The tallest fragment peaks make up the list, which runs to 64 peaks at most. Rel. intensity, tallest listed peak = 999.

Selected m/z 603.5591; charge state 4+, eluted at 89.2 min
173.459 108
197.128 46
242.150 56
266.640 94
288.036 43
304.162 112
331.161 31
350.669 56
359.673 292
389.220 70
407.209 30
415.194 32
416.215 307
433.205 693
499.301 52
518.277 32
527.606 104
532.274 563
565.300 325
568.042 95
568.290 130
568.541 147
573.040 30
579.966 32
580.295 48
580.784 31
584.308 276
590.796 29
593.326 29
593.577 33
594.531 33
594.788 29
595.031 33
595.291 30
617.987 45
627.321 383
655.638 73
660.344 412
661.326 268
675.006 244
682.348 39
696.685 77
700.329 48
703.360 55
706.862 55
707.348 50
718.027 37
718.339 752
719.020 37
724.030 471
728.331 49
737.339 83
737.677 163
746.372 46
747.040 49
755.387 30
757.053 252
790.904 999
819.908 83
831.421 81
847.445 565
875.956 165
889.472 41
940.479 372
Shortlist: {"AAVFGAPGHALHPGEPALGEVEER": "99%"}
Mods: none | Elemental formula: C107H163N31O33 | Theoretical neutral mass: 2410.2030 Da | Mass error: +1.8 ppm | Intensity explained: 83% | Protein: Microtubule-associated protein 1A (Map1a, Q9QYR6) | Residues: 955-978 | Species: Mus musculus | Precursor neutral mass: 2410.207 Da | Order not shown by the fragments: G5-H12, P13-E15
Explained peaks: 304.162 (y2); 433.205 (y3); 532.274 (y4); 266.640 (y4^2+); 331.161 (y5^2+); 718.339 (y6); 359.673 (y6^2+); 831.421 (y7); 416.215 (y7^2+); 675.006 (y20^3+); 724.030 (y21^3+); 757.053 (y22^3+); 568.042 (y22^4+); 242.150 (b3); 389.220 (b4); 565.300 (b12^2+); 706.862 (b15^2+); 755.387 (b16^2+); 790.904 (b17^2+); 527.606 (b17^3+); 847.445 (b18^2+); 875.956 (b19^2+); 584.308 (b19^3+); 940.479 (b20^2+); 627.321 (b20^3+); 660.344 (b21^3+); 703.360 (b22^3+); 746.372 (b23^3+); 415.194 (y3-H2O); 700.329 (y6-H2O); 350.669 (y6-H2O^2+); 407.209 (y7-H2O^2+); 568.290 (y22^4+ isotope); 568.541 (y22^4+ 2nd isotope)

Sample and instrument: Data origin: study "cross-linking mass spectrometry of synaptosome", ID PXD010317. Species of origin: Mus musculus. The sample: run type: fraction series; strain: C57BL/6; material: cerebellum; extract: synaptosome fraction; treatment: DSSO cross-linking; fraction: SCX fraction 18. Digestion: trypsin. Peptides were fragmented with CID and the spectra were recorded on LTQ Orbitrap Elite.